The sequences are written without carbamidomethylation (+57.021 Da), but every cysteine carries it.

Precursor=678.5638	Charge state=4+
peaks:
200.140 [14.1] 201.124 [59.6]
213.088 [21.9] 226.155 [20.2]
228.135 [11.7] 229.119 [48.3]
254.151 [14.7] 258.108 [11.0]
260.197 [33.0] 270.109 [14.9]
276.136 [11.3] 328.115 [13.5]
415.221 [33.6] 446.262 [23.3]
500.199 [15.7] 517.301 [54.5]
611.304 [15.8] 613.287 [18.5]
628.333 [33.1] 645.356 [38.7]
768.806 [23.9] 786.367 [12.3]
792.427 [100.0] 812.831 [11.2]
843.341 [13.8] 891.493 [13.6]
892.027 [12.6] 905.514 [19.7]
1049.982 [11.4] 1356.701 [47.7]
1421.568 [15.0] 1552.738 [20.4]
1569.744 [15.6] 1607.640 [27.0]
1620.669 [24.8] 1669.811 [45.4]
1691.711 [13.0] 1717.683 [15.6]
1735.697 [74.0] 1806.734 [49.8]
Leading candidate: DPDTAIDDAQVELDAQALFQAGELK, carrying a calcium ion in place of two protons (+37.947 Da) at an undetermined site (prob. 90%)
Protein: Annexin A5 (Anxa5, P48036); Location: 160-184; Protein's organism: Mus musculus; Measured neutral mass: 2710.226 Da
Labelled peaks: 200.140 int. QV-CO, 201.124 int. ID-CO, 213.088 b2, 228.135 int. QV, 229.119 int. ID, 258.108 int. AGE, 260.197 y2, 276.136 int. FQ, 328.115 b3, 446.262 y4, 500.199 b5, 517.301 y5, 613.287 b6, 628.333 y6-NH3, 645.356 y6, 792.427 y7, 843.341 b8, 905.514 y8, 1049.982 y19++, 1552.738 y14-H2O, 1607.640 b15, 1669.811 y15, 1717.683 b16-H2O, 1735.697 b16, 1806.734 b17

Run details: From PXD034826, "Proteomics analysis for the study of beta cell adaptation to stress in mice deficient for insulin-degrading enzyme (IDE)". organism=Mus musculus. Experimental condition: strain: NOD; material: pancreatic islets. The sample was digested using trypsin. Acquisition instrument: timsTOF. Note that fragments of known charge are reported as if singly charged.